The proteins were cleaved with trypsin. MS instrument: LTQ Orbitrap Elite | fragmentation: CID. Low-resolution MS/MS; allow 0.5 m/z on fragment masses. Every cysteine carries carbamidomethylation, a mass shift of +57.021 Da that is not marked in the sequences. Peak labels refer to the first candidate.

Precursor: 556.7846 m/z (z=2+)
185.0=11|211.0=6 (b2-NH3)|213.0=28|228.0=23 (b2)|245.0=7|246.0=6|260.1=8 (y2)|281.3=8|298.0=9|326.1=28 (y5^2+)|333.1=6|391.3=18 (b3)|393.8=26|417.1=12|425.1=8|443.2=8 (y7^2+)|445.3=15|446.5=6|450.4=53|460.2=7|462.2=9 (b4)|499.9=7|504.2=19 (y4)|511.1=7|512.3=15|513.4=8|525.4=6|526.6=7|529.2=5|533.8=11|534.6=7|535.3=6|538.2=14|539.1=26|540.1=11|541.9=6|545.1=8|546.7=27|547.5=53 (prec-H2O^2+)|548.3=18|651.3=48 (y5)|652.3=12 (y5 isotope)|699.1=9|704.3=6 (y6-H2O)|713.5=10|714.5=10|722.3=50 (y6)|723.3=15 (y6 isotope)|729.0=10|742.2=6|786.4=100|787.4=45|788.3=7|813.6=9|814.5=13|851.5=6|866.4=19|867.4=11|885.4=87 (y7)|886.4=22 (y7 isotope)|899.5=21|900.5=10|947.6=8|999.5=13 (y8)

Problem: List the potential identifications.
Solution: INYAFDELK
How sure: 99%

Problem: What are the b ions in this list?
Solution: b2, b3 and b4.

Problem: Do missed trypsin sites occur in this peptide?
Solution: No missed sites.

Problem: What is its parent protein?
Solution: Ribosomal-protein-serine acetyltransferase (HNR31_003728, A0A7V9ZA45), residues 117 to 125.

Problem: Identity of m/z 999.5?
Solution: m/z: 999.5 | Ion: y8 | Description: the last 8 residues (NYAFDELK), charge 1+